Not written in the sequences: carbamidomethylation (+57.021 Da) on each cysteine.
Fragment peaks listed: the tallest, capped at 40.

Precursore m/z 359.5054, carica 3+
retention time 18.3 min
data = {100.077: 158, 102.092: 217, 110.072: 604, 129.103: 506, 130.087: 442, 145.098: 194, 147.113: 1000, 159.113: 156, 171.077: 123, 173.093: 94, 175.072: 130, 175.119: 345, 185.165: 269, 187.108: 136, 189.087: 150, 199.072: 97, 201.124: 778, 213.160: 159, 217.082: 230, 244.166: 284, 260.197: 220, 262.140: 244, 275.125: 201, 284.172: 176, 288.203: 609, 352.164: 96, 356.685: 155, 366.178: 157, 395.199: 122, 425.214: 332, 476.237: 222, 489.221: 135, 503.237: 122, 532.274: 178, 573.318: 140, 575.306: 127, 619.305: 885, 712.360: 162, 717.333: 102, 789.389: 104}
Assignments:
| m/z | ion |
|---|---|
| 110.072 | imm(H) |
| 129.103 | y1-H2O+ |
| 130.087 | y1-NH3+ |
| 145.098 | a2+ |
| 147.113 | y1+ |
| 173.093 | b2+ |
| 284.172 | y2+ |
| 395.199 | y6++ |
| 503.237 | y8++ |
| 573.318 | y4+ |
| 789.389 | y6+ |
Call: ATDSEVW[Trp->Kynurenin]HK, 90%
Mods: oxidation to kynurenine on W7
Share of listed intensity explained: 33%
Residues whose order the peaks leave open: S4-E5, V6-W7

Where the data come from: The sample was taken from Homo sapiens. Digestion protease: trypsin. Tandem mass spectra were obtained by HCD.